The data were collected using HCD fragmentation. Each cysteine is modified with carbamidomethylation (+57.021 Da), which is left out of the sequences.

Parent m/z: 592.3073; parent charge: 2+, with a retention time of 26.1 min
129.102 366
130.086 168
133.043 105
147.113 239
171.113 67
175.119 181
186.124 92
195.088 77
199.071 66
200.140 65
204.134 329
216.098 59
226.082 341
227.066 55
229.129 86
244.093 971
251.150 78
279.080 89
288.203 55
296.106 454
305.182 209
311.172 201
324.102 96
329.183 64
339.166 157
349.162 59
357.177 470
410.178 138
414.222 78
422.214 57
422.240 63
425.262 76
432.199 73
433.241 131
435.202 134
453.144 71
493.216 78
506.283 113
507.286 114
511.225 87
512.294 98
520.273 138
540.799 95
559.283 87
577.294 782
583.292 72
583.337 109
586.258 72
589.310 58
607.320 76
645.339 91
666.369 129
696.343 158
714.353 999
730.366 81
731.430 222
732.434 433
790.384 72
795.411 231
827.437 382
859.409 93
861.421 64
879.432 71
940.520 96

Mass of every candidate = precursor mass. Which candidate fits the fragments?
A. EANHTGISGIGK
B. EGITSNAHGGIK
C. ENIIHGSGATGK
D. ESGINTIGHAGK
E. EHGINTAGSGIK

Option C: ENIIHGSGATGK. Series b and y, matched ions: 3 for A, 1 for B, 14 for C, 2 for D and 1 for E.

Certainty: confident
Matched peaks:
mz,ion
129.102,y1-H2O
130.086,y1-NH3
147.113,y1
186.124,y2-H2O
195.088,int(HG)
204.134,y2
216.098,a2
226.082,b2-H2O
227.066,b2-NH3
244.093,b2
251.150,int(IH)
305.182,y3
329.183,a3
339.166,b3-H2O
357.177,b3
414.222,y9²⁺
433.241,y5
520.273,y6
559.283,y7-H2O
577.294,y7
589.310,b5-H2O
607.320,b5
696.343,y8-H2O
714.353,y8
790.384,b8-H2O
827.437,y9
861.421,b9-H2O
879.432,b9
940.520,y10